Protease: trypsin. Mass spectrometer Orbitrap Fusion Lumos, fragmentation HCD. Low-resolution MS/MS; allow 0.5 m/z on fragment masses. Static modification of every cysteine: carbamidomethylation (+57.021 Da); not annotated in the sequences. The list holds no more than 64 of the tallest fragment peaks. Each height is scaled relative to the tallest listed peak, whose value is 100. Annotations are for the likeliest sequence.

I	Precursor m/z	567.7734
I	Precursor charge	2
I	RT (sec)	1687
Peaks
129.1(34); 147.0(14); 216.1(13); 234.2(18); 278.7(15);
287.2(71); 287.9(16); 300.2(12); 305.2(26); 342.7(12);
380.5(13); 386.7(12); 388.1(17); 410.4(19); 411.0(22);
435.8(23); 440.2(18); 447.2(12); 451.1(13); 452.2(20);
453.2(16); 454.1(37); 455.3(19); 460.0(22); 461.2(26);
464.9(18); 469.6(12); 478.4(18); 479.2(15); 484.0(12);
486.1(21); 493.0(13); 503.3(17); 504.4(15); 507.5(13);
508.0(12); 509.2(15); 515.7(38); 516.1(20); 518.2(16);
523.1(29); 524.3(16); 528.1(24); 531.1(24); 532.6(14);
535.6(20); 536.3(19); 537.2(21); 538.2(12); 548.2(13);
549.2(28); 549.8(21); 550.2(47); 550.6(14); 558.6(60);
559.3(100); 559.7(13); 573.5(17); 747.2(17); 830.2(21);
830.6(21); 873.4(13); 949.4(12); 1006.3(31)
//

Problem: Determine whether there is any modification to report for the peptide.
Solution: No, none.

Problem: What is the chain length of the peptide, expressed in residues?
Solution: Its length is 12 residues.

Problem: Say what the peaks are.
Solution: y1 = 147.0; y2 = 234.2; y3 = 305.2; y6 = 548.2; y8 = 747.2; y10 = 949.4; y11 = 1006.3; b4 = 388.1; b5 = 516.1; b9 = 830.2; y1-H2O = 129.1; y6-NH3 = 531.1; parent-H2O^2 = 558.6

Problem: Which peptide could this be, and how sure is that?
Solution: KGSDQAGADASK
Assignment confidence: almost certain, 99%

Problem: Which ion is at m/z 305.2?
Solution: Peak m/z 305.2 -> y3: the last 3 residues (ASK), charge 1+.